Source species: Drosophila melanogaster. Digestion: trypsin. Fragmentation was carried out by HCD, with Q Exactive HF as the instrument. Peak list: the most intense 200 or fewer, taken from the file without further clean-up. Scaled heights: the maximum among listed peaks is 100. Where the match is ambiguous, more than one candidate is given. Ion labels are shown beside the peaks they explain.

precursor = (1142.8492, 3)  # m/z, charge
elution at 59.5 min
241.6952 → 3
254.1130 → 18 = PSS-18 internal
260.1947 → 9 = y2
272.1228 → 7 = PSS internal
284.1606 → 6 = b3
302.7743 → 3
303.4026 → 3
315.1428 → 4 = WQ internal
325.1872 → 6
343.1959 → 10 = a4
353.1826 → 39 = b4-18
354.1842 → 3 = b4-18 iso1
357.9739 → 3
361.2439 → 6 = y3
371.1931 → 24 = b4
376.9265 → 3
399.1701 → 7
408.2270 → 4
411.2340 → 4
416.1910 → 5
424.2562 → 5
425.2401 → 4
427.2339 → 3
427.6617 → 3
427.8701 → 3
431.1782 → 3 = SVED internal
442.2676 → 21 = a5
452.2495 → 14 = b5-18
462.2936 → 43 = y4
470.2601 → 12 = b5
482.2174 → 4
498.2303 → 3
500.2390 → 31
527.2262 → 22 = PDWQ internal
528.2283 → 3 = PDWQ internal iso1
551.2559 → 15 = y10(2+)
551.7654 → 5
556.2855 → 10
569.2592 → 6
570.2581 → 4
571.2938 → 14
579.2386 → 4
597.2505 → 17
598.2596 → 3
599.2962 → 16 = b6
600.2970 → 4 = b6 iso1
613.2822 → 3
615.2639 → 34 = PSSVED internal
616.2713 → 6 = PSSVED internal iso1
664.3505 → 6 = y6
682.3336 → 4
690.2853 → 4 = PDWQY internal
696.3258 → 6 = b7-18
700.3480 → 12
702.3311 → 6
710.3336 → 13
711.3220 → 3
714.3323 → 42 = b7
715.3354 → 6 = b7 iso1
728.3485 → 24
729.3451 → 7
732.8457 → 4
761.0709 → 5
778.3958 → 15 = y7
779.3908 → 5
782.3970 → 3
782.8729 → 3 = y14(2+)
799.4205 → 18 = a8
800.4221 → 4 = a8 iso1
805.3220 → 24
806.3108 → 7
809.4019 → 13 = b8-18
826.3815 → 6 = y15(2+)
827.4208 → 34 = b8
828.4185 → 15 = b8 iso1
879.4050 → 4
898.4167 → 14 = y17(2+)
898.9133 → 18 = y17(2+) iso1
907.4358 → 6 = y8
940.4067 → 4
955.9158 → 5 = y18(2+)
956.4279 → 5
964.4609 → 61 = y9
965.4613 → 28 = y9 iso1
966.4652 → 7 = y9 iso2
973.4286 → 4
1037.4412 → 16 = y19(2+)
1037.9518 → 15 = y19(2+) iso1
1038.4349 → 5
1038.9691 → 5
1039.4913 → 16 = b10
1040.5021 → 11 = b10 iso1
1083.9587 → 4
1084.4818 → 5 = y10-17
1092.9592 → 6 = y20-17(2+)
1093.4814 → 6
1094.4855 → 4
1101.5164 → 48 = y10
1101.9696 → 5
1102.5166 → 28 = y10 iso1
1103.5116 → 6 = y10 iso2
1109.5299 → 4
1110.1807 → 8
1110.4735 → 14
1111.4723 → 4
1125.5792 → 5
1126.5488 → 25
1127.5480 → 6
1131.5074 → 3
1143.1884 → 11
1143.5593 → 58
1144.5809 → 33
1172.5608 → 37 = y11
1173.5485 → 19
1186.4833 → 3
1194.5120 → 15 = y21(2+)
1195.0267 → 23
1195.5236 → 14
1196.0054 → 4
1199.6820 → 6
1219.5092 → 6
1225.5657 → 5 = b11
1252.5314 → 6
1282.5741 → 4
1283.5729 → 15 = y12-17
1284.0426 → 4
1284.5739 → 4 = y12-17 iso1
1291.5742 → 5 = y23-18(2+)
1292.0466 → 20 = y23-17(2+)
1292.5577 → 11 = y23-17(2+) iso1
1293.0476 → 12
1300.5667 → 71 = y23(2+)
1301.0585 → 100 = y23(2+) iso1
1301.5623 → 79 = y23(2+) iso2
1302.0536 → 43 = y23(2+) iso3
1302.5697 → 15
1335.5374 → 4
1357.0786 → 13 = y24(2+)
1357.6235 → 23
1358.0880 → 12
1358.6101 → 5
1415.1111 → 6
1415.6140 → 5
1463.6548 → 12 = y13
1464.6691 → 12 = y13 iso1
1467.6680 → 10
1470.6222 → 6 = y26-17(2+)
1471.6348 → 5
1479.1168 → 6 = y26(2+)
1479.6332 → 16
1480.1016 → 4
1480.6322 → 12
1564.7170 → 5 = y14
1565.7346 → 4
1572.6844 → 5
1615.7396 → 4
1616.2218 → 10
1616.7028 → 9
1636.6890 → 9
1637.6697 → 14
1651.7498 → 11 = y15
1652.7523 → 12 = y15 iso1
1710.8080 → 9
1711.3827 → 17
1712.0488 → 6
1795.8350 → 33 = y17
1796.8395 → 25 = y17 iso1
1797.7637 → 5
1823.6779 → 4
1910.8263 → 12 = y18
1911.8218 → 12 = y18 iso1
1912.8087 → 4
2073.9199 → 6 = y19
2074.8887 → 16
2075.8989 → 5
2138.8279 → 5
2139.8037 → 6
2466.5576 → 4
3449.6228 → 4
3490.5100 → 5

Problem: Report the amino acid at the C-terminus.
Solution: K (lysine).

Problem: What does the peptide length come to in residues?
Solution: Peptide length = 31 residues.

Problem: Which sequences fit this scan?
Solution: VPSSVEDLPDWQYDGSSTYQAHGENSDTTLK
Est. probability: 99%

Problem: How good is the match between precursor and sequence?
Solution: Theoretical m/z 1142.8463; mass error +2.5 ppm.

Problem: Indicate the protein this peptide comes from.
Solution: Glutamine synthetase 1, mitochondrial (Gs1, P20477), residues 86 to 116.

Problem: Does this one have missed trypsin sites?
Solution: None were missed.

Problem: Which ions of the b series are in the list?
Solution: b3, b4, b5, b6, b7, b8, b10 and b11.